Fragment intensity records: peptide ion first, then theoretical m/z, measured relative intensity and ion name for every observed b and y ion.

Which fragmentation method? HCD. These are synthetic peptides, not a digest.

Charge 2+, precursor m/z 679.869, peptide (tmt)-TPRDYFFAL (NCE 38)
350.207/100 "y3"
578.803/72 "b7++"
505.269/42 "b6++"
203.139/38 "y2"
614.322/38 "b8++"
331.218/35 "b1"
132.102/28 "y1"
1028.520/26 "y8"
431.735/18 "b5++"
1156.599/11 "b7"
699.399/10 "b4"
1009.530/10 "b6"
584.372/3 "b3"
1227.636/3 "b8"

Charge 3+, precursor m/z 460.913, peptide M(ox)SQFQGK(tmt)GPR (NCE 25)
509.803/100 "y7++"
573.833/84 "y8++"
617.349/74 "y9++"
372.240/60 "y5++"
436.269/57 "y6++"
235.075/14 "b2"
329.193/14 "y3"
363.133/10 "b3"
343.729/6 "y4++"
175.119/4 "y1"
272.172/4 "y2"
510.202/3 "b4"
526.773/2 "b7++"
638.260/1 "b5"

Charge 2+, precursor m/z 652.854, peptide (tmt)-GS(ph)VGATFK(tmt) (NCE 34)
376.276/100 "y1"
752.450/73 "y5"
287.192/62 "b1"
851.519/59 "y6"
624.392/56 "y3"
523.344/45 "y2"
454.190/31 "b2"
695.429/27 "y4"
610.280/14 "b4"
681.317/9 "b5"

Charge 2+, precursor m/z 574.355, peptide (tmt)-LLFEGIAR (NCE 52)
343.254/100 "b1"
175.119/99 "y1"
456.338/80 "b2"
416.262/35 "y4"
603.407/31 "b3"
732.449/18 "b4"
246.156/15 "y2"
789.471/12 "b5"
545.304/5 "y5"
692.373/5 "y6"
359.240/4 "y3"
805.457/4 "y7"
273.156/2 "y5++"

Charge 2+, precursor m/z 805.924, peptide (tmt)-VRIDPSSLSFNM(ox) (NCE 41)
713.451/100 "b4"
592.845/19 "b9++"
492.787/16 "b7++"
166.053/13 "y1"
549.329/13 "b8++"
984.568/13 "b7"
280.096/12 "y2"
485.340/10 "b2"
1184.684/8 "b9"
329.239/5 "b1"
1097.652/5 "b8"
449.271/4 "b6++"
598.424/4 "b3"
666.380/3 "b10++"
723.401/3 "b11++"
897.536/3 "b6"
427.165/1 "y3"
1331.752/1 "b10"
1445.795/1 "b11"

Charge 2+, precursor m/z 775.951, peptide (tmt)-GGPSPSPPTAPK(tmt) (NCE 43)
473.328/100 "y2"
528.298/42 "b4"
712.383/38 "b6"
344.213/33 "b2"
839.519/29 "y6"
287.192/18 "b1"
376.276/17 "y1"
544.366/16 "y3"
742.466/16 "y5"
420.263/9 "y6++"
441.266/7 "b3"
645.413/7 "y4"
1007.536/5 "b9"
1078.573/4 "b10"
1023.604/3 "y8"
625.351/2 "b5"
926.551/2 "y7"
809.435/1 "b7"

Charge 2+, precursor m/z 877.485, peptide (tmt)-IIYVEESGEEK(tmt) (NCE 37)
343.254/100 "b1"
456.338/67 "b2"
619.402/53 "b3"
376.276/36 "y1"
778.414/26 "y5"
505.318/23 "y2"
718.470/22 "b4"
1036.500/21 "y7"
1298.631/20 "y9"
847.513/19 "b5"
907.457/18 "y6"
691.382/16 "y4"
1135.568/16 "y8"
1411.715/14 "y10"
976.555/12 "b6"
634.361/6 "y3"
1063.587/4 "b7"
1249.651/4 "b9"
1120.609/3 "b8"
1378.694/3 "b10"